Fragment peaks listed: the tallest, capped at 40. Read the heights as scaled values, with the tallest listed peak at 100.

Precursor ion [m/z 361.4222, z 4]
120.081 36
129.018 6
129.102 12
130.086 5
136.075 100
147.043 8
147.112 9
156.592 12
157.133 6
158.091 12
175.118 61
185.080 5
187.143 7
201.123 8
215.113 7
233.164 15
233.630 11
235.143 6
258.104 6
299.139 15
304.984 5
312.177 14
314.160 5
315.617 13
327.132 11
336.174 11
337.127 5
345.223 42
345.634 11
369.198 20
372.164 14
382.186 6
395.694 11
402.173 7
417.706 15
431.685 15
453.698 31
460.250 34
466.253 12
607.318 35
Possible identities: {"YYVTIIDAPGHR with a calcium ion in place of two protons (+37.947 Da) (unlocalised)": "fairly high"}
Protein's organism: Mus musculus
Observed mass: 1441.660 Da
Peak assignments: 136.075 [imm Y] | 156.592 [y2++] | 158.091 [y1-NH3] | 175.118 [y1] | 201.123 [int(VT)] | 233.630 [y4++] | 299.139 [a2] | 312.177 [y2] | 327.132 [b2] | 345.634 [y6++] | 369.198 [y3] | 402.173 [y7++] | 466.253 [y4]

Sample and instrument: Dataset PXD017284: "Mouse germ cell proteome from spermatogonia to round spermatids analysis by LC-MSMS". Sample from Mus musculus. Recorded for this sample: material: male germ cells; fraction: fraction 4. Enzyme used for proteolysis: trypsin. The mass spectrometer used was Q Exactive HF, with HCD as the fragmentation method.